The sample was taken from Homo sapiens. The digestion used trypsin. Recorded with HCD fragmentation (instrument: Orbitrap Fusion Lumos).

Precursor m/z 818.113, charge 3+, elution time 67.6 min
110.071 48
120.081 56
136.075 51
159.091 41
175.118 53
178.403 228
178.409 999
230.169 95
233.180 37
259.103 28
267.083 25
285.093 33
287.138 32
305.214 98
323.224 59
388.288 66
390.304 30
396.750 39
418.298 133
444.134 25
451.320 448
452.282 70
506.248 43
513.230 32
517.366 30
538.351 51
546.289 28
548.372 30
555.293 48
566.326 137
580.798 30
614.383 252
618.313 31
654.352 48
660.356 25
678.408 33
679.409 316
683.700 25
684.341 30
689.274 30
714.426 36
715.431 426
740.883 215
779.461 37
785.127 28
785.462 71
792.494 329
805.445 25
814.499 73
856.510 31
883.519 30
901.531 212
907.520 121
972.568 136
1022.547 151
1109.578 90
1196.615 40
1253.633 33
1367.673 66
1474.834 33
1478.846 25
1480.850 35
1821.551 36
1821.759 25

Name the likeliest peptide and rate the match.
(tmtpro)-FNLIDDSSGNLASVTYK(tmtpro)
Reliability: near certain, 99%

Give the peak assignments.
120.081 -> immonium F; 136.075 -> immonium Y; 259.103 -> int. SGN; 305.214 -> whole tag; 451.320 -> y1; 452.282 -> b1; 566.326 -> b2; 614.383 -> y2; 679.409 -> b3; 715.431 -> y3; 792.494 -> b4; 814.499 -> y4; 883.519 -> y5-H2O; 901.531 -> y5; 907.520 -> b5; 972.568 -> y6; 1022.547 -> b6; 1109.578 -> b7; 1196.615 -> b8; 1253.633 -> b9; 1367.673 -> b10

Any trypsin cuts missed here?
Count: 0.

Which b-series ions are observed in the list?
b1, b2, b3, b4, b5, b6, b7, b8, b9 and b10.